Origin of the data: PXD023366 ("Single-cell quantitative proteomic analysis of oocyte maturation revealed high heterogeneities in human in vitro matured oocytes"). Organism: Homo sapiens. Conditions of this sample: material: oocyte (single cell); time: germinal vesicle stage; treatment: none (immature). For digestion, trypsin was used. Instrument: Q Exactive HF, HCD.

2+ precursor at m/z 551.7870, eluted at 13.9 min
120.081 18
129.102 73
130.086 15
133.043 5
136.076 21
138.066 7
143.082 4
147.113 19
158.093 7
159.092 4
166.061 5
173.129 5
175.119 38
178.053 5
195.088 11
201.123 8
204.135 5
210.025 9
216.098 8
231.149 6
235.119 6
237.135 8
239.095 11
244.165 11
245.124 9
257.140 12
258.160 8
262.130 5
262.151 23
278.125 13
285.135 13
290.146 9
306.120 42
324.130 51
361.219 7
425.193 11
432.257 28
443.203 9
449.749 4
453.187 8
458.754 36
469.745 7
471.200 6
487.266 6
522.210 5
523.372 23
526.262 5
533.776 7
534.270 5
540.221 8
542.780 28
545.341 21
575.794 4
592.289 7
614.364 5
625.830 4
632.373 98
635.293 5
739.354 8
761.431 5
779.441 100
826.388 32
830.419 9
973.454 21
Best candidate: EGHFSIAVSR
Match probability: 0.99
Other possibilities: none found
Modifications: none; Formula: C48H75N15O15; Precursor error: +2.5 ppm; Intensity explained: 60%; Taxon: Homo sapiens; Order not fixed by the main ion series: none
Assignments:
y7: 779.441
y6: 632.373
b3: 324.130
b3-H2O: 306.120
y1: 175.119
y8++: 458.754
y4: 432.257
precursor-H2O++: 542.780
y2: 262.151
y5: 545.341
Imm-F: 120.081
HF internal: 285.135
HF-CO internal: 257.140
GH internal: 195.088
y2-NH3: 245.124
a4: 443.203
b5-H2O: 540.221
SI internal: 201.123
b4-H2O: 453.187
y3: 361.219
y1-NH3: 158.093
y9++: 487.266
b4: 471.200
y7-H2O: 761.431
SI-CO internal: 173.129
y6-H2O: 614.364
y8-H2O++: 449.749